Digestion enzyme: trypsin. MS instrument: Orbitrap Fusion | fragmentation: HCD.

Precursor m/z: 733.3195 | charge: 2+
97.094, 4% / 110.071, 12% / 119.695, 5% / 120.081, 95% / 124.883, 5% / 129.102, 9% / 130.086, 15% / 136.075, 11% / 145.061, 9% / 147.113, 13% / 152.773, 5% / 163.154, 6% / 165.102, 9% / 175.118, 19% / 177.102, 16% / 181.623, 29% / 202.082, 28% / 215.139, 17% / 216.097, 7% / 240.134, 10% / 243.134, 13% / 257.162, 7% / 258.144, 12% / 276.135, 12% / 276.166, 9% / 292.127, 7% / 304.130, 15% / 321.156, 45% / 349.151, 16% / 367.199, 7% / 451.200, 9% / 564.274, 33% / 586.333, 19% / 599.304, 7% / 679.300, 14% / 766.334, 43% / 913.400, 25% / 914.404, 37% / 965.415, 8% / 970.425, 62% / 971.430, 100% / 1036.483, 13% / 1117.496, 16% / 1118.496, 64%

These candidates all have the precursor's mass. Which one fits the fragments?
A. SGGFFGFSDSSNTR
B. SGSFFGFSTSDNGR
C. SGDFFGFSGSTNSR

Best fit: A
How many b and y ions match? 11 for A, 2 for B and 3 for C.

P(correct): 99%
Peak assignments:
- F immonium, 120.081
- b2, 145.061
- y1, 175.118
- b3, 202.082
- internal-NT, 216.097
- y2, 276.166
- internal-GFS, 292.127
- a4, 321.156
- b4, 349.151
- y5, 564.274
- y6, 679.300
- y7, 766.334
- y8, 913.400
- y9, 970.425
- y10, 1117.496